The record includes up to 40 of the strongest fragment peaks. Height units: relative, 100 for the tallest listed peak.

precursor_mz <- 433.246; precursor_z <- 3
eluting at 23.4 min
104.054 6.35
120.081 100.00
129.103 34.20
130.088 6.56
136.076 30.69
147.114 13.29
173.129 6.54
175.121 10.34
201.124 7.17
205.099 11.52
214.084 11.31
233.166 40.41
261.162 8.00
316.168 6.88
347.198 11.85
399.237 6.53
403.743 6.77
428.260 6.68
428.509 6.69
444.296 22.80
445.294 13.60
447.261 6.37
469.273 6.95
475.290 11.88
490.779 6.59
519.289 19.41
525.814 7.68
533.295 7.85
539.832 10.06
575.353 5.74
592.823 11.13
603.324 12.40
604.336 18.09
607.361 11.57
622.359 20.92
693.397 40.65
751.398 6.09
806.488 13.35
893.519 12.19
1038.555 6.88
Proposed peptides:
1. LFGSSLAFKAEK	99%
Elemental formula: C61H96N14O17 | Calculated monoisotopic mass: 1296.7078 Da | Explained intensity: 64% | Backbone bonds with an ion: 10 of 11 | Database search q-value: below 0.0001 | Protein: CRISPR-associated protein Csh2 (DEACI_0126, A0A8S0XCT7) | Position in protein: 110-121 | Species: Acididesulfobacillus acetoxydans
Explained peaks:
104.054 6.35 [n/a]
120.081 100.00 [imm(F)]
129.103 34.20 [y1-H2O]
130.088 6.56 [y1-NH3]
136.076 30.69 [n/a]
147.114 13.29 [y1]
173.129 6.54 [SL-CO internal]
175.121 10.34 [n/a]
201.124 7.17 [SL internal]
205.099 11.52 [FG internal]
214.084 11.31 [n/a]
233.166 40.41 [a2]
261.162 8.00 [b2]
316.168 6.88 [n/a]
347.198 11.85 [y3]
399.237 6.53 [n/a]
403.743 6.77 [y7^2]
428.260 6.68 [n/a]
428.509 6.69 [n/a]
444.296 22.80 [n/a]
445.294 13.60 [n/a]
447.261 6.37 [y8^2]
469.273 6.95 [n/a]
475.290 11.88 [y4]
490.779 6.59 [y9^2]
519.289 19.41 [y10^2]
525.814 7.68 [n/a]
533.295 7.85 [n/a]
539.832 10.06 [n/a]
575.353 5.74 [n/a]
592.823 11.13 [y11^2]
603.324 12.40 [n/a]
604.336 18.09 [n/a]
607.361 11.57 [n/a]
622.359 20.92 [y5]
693.397 40.65 [y6]
751.398 6.09 [n/a]
806.488 13.35 [y7]
893.519 12.19 [y8]
1038.555 6.88 [n/a]

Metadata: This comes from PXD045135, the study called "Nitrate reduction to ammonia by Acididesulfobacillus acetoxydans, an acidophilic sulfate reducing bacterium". The biological material was derived from Acididesulfobacillus acetoxydans. Recorded for this sample: strain: DSM 29876; material: cells; medium: anoxic basal medium with glycerol and yeast extract; time: mid-exponential phase; treatment: nitrate as electron acceptor (20 mM nitrate). Proteolysis: trypsin. Mass spectrometer Orbitrap Exploris 480, fragmentation HCD.